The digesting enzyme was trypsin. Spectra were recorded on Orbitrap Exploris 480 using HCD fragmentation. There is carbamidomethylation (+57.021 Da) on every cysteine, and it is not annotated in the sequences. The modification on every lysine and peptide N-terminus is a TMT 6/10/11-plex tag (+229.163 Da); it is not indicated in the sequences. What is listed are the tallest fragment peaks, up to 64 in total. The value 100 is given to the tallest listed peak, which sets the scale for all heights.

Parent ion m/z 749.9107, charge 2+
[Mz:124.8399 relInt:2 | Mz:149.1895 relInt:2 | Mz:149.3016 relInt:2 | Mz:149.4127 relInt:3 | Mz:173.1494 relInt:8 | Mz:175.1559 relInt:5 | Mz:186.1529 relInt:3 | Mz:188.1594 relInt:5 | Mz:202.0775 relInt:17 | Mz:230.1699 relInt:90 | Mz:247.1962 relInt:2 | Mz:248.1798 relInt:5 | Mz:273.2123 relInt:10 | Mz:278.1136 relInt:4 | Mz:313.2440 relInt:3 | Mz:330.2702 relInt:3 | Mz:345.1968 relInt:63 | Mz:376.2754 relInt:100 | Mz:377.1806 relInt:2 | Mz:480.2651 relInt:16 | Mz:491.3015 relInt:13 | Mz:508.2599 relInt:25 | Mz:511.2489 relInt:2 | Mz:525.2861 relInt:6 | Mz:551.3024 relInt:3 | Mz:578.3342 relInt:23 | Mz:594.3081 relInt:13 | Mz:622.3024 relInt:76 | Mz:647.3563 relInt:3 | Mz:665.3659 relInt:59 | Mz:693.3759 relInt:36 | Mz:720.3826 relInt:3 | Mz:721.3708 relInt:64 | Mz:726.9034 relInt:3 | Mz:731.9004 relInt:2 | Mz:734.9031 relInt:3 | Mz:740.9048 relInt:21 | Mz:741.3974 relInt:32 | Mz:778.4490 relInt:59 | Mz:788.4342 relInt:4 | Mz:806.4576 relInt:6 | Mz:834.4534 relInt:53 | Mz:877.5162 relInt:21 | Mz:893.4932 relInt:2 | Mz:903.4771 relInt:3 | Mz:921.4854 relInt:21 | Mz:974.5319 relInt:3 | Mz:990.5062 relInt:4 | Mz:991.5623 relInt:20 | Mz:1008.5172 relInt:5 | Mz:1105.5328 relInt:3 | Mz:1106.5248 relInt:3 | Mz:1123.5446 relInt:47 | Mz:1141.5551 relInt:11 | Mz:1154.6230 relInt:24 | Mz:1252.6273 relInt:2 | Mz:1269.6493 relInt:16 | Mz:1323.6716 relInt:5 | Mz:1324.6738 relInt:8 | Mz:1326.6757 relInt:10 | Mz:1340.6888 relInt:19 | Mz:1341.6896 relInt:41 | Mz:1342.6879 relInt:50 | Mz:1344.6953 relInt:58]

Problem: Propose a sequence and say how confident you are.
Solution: DYNVLSSDK
Reliability: firm

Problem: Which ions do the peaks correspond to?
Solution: 230.1699 (tag ion), 278.1136 (int(YN)), 345.1968 (b1), 376.2754 (y1), 377.1806 (int(YNV)), 480.2651 (a2), 491.3015 (y2), 508.2599 (b2), 578.3342 (y3), 594.3081 (a3), 622.3024 (b3), 647.3563 (y4-H2O), 665.3659 (y4), 693.3759 (a4), 721.3708 (b4), 740.9048 (precursor-H2O++), 741.3974 (precursor-NH3++), 778.4490 (y5), 806.4576 (a5), 834.4534 (b5), 877.5162 (y6), 893.4932 (a6), 903.4771 (b6-H2O), 921.4854 (b6), 974.5319 (y7-NH3), 990.5062 (b7-H2O), 991.5623 (y7), 1008.5172 (b7), 1105.5328 (b8-H2O), 1106.5248 (b8-NH3), 1123.5446 (b8), 1154.6230 (y8)

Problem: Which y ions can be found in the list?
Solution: y1, y2, y3, y4, y5, y6, y7 and y8.

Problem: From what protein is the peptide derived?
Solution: DUF4292 domain-containing protein (EU348_05575, A0A411DJZ7, Chryseobacterium indologenes), residues 153 to 161.